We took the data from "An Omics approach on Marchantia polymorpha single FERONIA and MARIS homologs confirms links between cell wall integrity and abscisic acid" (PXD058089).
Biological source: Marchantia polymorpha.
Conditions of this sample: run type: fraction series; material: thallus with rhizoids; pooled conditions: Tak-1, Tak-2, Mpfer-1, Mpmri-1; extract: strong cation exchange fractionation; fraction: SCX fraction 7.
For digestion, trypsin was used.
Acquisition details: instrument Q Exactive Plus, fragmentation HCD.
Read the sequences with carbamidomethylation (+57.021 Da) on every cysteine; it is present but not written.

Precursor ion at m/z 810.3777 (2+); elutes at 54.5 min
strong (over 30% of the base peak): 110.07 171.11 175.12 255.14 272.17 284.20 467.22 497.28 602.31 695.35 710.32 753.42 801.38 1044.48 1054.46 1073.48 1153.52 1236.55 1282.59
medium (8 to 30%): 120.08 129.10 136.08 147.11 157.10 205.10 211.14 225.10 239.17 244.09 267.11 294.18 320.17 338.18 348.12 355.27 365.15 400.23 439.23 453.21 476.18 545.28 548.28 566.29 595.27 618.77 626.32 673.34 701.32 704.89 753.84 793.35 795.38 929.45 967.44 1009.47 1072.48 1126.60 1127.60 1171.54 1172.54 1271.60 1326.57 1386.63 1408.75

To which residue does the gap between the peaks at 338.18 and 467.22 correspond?
Here the gap is 129.04, a match for glutamate (E) with its residue mass of 129.04.

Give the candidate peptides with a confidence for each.
LSHEVSGDSLGDEFK (0.99)

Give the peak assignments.
710.32,y(13) 2+
1054.46,y(10)
1153.52,y(11)
801.38,parent-H2O 2+
1282.59,y(12)
467.22,b(4)
110.07,imm(H)
967.44,y(9)
338.18,b(3)
753.84,y(14) 2+
129.10,y(1)-H2O
566.29,b(5)
595.27,y(5)
795.38,y(7)
147.11,y(1)
120.08,imm(F)
320.17,b(3)-H2O
294.18,y(2)
439.23,a(4)
701.32,y(13)-H2O 2+
453.21,int(SHEV)
548.28,b(5)-H2O
1326.57,b(13)
Likely also present: VALVYGQM(ox)NEPPGAR, charge 2, m/z 809.41; its peaks: b(2) 171.11, y(1) 175.12, b(3) 284.20, y(4) 400.23, y(5) 497.28, y(6) 626.32, y(10) 1072.48